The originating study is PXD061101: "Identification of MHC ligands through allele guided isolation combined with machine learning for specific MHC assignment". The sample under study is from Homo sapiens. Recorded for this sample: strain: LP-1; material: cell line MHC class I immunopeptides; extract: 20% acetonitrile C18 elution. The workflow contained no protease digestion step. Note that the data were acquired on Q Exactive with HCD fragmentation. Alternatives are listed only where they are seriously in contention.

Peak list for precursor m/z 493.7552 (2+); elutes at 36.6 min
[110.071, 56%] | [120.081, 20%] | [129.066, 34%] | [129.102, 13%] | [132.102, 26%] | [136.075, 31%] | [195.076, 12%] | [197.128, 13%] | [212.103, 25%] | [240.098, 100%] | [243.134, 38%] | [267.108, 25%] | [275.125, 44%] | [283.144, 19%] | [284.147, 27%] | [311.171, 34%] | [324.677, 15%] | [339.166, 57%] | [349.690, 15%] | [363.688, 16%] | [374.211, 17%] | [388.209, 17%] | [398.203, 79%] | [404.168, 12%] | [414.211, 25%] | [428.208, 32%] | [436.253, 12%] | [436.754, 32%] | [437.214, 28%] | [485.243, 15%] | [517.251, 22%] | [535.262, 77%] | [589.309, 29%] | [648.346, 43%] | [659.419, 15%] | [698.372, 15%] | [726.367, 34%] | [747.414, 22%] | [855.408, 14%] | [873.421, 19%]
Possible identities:
1. [Gln->pyro-Glu]-QQVLHHEL | high, 99%
PTMs: cyclisation to pyroglutamate on the N-terminus
Formula: C44H67N13O13
Calculated mass: 985.4981 Da
Precursor error: -2.3 ppm
Matched intensity: 73%
Backbone bonds with an ion: 6 of 7
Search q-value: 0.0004
Taxon: Homo sapiens
Order taken from the database: Q1-Q2
Peak identities:
132.102 y1
398.203 y3
535.262 y4
648.346 y5
324.677 y5^2
747.414 y6
374.211 y6^2
240.098 b2
339.166 b3
589.309 b5
726.367 b6
363.688 b6^2
855.408 b7
428.208 b7^2
243.134 y2-H2O
517.251 y4-H2O
212.103 a2
311.171 a3
698.372 a6
485.243 precursor-NH3^2
267.108 int(HE)
275.125 int(HH)
388.209 int(LHH)
404.168 int(HHE)
110.071 Imm-H